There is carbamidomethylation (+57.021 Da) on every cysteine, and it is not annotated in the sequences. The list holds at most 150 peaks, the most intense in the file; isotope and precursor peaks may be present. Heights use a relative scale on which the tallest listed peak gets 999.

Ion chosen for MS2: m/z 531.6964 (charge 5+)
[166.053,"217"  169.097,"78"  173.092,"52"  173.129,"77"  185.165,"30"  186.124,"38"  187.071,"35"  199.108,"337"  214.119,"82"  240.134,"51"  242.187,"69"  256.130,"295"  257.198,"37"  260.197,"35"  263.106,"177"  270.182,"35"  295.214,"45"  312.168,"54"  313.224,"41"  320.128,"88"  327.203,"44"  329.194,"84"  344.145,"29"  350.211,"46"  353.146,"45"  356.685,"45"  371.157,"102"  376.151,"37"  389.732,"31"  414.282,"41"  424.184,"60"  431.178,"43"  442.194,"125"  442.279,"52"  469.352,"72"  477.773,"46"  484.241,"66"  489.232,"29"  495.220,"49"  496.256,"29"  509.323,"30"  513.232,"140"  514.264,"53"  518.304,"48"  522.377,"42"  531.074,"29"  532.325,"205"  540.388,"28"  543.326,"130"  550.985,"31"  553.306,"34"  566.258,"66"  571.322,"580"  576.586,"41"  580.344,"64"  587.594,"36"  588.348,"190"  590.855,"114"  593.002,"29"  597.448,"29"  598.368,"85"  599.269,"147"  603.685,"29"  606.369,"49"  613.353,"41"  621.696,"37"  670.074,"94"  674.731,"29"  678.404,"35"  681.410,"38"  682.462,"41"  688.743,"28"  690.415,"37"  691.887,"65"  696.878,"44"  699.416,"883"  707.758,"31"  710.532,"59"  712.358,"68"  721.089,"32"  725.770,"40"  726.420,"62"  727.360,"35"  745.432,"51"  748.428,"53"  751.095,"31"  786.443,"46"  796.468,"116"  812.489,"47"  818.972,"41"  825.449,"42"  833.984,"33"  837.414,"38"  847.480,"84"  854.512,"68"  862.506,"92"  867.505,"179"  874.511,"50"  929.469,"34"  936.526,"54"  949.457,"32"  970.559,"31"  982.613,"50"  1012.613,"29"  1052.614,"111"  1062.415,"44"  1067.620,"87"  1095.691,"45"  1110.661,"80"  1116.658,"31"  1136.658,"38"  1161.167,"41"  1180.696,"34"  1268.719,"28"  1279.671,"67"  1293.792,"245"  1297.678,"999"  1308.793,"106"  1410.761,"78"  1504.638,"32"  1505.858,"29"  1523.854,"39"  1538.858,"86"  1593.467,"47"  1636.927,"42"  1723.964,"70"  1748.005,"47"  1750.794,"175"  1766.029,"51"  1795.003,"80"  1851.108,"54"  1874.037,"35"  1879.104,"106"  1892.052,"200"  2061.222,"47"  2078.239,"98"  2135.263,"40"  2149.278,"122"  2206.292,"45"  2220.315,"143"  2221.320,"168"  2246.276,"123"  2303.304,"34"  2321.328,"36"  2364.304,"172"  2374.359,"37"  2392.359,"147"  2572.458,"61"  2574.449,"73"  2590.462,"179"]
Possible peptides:
* TARLEKPASLDDIKKVIKAAADGPM[+15.9949]: 0.99
PTMs: oxidation on M25 | Formula: C115H200N32O37S | Theoretical neutral mass: 2653.4473 Da | Matched intensity: 63% | Bonds covered: 21 of 24 | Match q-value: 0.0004 | Precursor neutral mass: 2653.446 Da | Stretches of unproven order: T1-A2, K18-A19
Annotation:
166.053  y1
263.106  y2
320.128  y3
173.092  b2
329.194  b3
442.279  b4
571.322  b5
699.416  b6
350.211  b6^2
796.468  b7
867.505  b8
477.773  b9^2
1067.620  b10
1297.678  b12
1410.761  b13
1538.858  b14
833.984  b15^2
1766.029  b16
1879.104  b17
2078.239  b19
2149.278  b20
2220.315  b21
1110.661  b21^2
2392.359  b23
199.108  y2-CH4SO
256.130  y3-CH4SO
371.157  y4-CH4SO
442.194  y5-CH4SO
513.232  y6-CH4SO
825.449  y9-CH4SO
1052.614  y11-CH4SO
1293.792  y13-CH4SO
1523.854  y15-CH4SO
1636.927  y16-CH4SO
1723.964  y17-CH4SO
1795.003  y18-CH4SO
1892.052  y19-CH4SO
312.168  b3-NH3
553.306  b5-H2O
681.410  b6-H2O
389.732  b7-H2O^2
936.526  b9-H2O
1279.671  b12-H2O
696.878  b13-H2O^2
1748.005  b16-H2O
874.511  b16-H2O^2
2061.222  b19-NH3
2374.359  b23-H2O
414.282  a4
543.326  a5
1851.108  a17
169.097  int. PA
187.071  int. AD
214.119  int. AAA
242.187  int. IK
257.198  int. KK
313.224  int. IKA
344.145  int. LDD
431.178  int. SLDD
469.352  int. IKKV
484.241  int. PASLD
599.269  int. PASLDD
2221.320  b21 iso1

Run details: The sample was prepared from Caenorhabditis elegans. Conditions of this sample: strain: syp-4::ha(ie29); gfp::cosa-1(meIs8); genotype: HA-tagged SYP-4, GFP-tagged COSA-1; material: meiotic nuclei from germline; time: young adult (48 hours after L1); medium: peptone-enriched nematode growth medium with E. coli OP50; treatment: bait: anti-HA antibody (SYP-4::HA); extract: anti-HA immunoprecipitation, in-gel digestion. The peptides result from digestion with chymotrypsin.